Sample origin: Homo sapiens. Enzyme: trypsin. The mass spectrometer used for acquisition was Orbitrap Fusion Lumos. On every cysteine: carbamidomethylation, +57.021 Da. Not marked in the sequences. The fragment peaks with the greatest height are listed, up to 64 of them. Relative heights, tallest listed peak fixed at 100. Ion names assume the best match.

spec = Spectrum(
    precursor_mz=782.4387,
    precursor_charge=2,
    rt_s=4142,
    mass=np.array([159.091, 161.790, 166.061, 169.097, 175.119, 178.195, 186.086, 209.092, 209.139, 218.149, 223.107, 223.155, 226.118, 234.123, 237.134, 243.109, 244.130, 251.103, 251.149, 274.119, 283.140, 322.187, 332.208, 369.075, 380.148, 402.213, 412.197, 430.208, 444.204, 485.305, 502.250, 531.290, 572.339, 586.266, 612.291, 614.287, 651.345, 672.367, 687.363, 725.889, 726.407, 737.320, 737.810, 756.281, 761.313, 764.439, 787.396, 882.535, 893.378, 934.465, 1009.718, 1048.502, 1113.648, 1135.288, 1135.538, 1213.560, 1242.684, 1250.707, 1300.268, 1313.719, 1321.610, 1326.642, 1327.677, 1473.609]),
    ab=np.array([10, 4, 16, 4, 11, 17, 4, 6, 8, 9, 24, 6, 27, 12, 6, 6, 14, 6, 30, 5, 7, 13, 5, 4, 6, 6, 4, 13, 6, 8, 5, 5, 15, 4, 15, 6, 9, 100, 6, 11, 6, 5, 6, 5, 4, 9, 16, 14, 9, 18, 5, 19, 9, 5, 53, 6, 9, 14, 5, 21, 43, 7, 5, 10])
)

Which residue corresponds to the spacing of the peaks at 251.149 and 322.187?
Difference 71.038, in line with alanine (A) (residue mass 71.037).

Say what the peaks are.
[(218.149, "y2"), (223.155, "a2"), (251.149, "b2"), (322.187, "b3"), (485.305, "y5"), (531.290, "b10-H2O 2+"), (572.339, "y6"), (651.345, "b6"), (687.363, "y7"), (725.889, "y14 2+"), (1113.648, "y11"), (1242.684, "y12"), (1313.719, "y13")]

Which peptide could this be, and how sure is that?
{"IHAESLLLDSPAVAK": 0.99}
Looks chimeric with: DKWSNFDPTGLER (2+, m/z 782.87): y1 175.119, b2 244.130, b3 430.208, y6 672.367, y7 787.396, b7 893.378, y8 934.465, y9 1048.502, y10 1135.538, y11 1321.610